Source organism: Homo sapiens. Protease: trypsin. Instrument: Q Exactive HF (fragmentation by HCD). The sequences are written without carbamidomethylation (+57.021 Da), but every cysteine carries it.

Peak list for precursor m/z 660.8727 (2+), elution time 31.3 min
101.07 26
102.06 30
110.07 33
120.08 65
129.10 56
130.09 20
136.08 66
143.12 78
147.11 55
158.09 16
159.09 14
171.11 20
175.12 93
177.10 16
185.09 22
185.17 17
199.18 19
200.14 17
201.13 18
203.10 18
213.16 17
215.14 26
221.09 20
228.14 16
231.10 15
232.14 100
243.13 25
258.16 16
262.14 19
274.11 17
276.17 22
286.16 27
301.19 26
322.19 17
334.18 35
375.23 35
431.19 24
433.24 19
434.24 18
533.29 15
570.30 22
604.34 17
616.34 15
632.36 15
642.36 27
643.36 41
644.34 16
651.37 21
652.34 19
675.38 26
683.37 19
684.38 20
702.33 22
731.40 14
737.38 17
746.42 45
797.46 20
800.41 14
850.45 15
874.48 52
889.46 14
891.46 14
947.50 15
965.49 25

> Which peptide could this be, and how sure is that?
YGLIQAAAVATSR
Confidence: 99%

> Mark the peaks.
{"imm(Q)": 101.07, "imm(Y)": 136.08, "y1-NH3": 158.09, "y1": 175.12, "b2": 221.09, "b3": 334.18, "y4": 434.24, "y6": 604.34, "y7": 675.38, "y8": 746.42, "y9": 874.48}

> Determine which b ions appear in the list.
b2 and b3.

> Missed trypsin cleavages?
Missed sites: 0.